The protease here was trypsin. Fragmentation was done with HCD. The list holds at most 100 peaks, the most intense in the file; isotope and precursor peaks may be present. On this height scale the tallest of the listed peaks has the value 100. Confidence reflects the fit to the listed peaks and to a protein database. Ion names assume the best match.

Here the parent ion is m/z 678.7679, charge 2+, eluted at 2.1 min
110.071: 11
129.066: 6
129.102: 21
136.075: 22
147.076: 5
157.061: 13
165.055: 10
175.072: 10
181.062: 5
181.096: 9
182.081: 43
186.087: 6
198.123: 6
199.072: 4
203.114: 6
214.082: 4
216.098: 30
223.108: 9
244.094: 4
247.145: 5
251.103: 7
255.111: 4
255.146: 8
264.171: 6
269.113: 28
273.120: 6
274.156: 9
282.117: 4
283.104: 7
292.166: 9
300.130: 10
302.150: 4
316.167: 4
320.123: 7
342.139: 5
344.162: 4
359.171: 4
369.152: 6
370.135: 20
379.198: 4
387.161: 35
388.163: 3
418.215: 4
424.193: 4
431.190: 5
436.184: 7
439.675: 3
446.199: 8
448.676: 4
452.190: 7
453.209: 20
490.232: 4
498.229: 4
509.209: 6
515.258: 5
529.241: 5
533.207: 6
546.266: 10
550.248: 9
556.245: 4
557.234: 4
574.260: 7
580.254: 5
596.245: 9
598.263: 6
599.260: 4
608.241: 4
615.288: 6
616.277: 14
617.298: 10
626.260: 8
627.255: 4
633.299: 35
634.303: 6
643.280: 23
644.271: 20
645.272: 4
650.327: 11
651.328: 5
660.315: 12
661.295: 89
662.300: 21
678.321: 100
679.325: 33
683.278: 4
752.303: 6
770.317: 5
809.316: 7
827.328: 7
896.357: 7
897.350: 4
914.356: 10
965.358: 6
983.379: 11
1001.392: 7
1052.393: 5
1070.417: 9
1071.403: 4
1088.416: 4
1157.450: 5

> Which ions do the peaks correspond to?
110.071 -> immonium H; 136.075 -> immonium Y; 182.081 -> y1; 251.103 -> y2-H2O; 269.113 -> y2; 342.139 -> b7++; 369.152 -> internal HGSS; 424.193 -> a4; 448.676 -> b10-H2O++; 452.190 -> b4; 509.209 -> b5; 596.245 -> b6; 683.278 -> b7; 752.303 -> b8-H2O; 770.317 -> b8; 809.316 -> b9-H2O; 827.328 -> b9; 896.357 -> b10-H2O; 914.356 -> b10; 983.379 -> b11-H2O; 1001.392 -> b11; 1070.417 -> b12-H2O; 1071.403 -> b12-NH3; 1088.416 -> b12; 1157.450 -> b13-H2O

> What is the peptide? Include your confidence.
  GEQHGSSSGSSSSY | 0.99

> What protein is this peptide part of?
Hornerin (HRNR, Q86YZ3), residues 1910 to 1923.

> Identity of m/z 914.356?
Ion: b10. m/z: 914.356. Corresponds to the first 10 residues (GEQHGSSSGS), charge 1+.